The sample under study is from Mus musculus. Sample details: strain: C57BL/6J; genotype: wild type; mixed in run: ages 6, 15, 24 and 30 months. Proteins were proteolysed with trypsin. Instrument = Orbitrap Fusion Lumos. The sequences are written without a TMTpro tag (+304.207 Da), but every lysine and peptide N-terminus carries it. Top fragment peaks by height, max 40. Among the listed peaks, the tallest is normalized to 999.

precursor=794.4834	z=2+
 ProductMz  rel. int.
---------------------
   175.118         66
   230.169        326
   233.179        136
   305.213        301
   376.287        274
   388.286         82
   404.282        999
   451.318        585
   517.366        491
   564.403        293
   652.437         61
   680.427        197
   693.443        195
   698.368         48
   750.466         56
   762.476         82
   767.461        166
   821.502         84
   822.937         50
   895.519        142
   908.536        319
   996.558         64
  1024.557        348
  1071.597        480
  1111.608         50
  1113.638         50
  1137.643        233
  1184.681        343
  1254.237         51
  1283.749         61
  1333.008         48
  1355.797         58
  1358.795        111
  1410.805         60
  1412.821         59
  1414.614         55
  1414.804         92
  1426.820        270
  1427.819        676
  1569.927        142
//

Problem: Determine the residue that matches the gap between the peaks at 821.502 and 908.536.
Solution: It works out to 87.034, which fits serine (S) (residue mass 87.032).

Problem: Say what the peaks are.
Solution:
451.318	y1
564.403	y2
693.443	y3
821.502	y4
908.536	y5
1071.597	y6
1184.681	y7
404.282	b1
517.366	b2
680.427	b3
767.461	b4
895.519	b5
1024.557	b6
1137.643	b7
376.287	a1
652.437	a3
305.213	tag ion

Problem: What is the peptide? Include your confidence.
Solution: {"VIYSQELK": 0.99}

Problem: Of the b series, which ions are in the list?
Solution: b1, b2, b3, b4, b5, b6 and b7.